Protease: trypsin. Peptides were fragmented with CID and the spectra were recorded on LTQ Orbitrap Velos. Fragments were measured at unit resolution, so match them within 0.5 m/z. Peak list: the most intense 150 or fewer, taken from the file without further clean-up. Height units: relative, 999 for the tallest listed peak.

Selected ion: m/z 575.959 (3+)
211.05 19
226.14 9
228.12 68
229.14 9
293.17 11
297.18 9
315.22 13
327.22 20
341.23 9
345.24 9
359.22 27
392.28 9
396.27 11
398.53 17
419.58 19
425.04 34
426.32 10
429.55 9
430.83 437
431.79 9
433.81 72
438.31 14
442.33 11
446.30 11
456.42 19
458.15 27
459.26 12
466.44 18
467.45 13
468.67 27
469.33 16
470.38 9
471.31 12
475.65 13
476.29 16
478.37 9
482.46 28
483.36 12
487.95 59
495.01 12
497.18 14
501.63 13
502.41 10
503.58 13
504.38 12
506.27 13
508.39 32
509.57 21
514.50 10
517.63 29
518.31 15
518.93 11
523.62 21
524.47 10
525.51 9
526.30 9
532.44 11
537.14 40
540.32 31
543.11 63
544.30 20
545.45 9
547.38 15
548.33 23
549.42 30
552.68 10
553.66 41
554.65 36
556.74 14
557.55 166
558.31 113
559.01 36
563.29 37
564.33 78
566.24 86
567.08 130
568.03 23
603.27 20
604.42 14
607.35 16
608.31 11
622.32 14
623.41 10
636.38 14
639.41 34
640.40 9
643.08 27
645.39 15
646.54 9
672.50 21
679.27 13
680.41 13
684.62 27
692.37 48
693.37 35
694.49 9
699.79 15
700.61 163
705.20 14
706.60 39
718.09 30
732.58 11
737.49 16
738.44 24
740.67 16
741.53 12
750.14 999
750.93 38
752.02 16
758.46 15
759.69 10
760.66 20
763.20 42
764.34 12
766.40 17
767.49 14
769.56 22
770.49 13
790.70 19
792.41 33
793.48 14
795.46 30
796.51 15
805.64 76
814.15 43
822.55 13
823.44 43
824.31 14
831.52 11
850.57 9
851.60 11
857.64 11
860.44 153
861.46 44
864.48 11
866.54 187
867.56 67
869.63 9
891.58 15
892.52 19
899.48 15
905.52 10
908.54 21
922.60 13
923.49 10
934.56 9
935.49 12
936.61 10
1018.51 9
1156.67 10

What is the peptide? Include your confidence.
- VQVDKPAGAPAWM(+15.99)PDK, very high

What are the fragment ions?
y14++ 750.14
y7++ 430.83
b9 866.54
y13++ 700.61
y7 860.44
b9++ 433.81
b2 228.12
b9 isotope 867.56
y5 692.37
y7 isotope 861.46
y15++ 814.15
a6 639.41
b8 795.46
b10++ 482.46
y3 359.22
y12++ 643.08
b13++ 684.62
b7 738.44
b8 isotope 796.51

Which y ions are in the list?
y3, y5, y7, y12, y13, y14 and y15.

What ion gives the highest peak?
At m/z 750.14: y14++, corresponding to the last 14 residues (VDKPAGAPAWMPDK), charge 2+.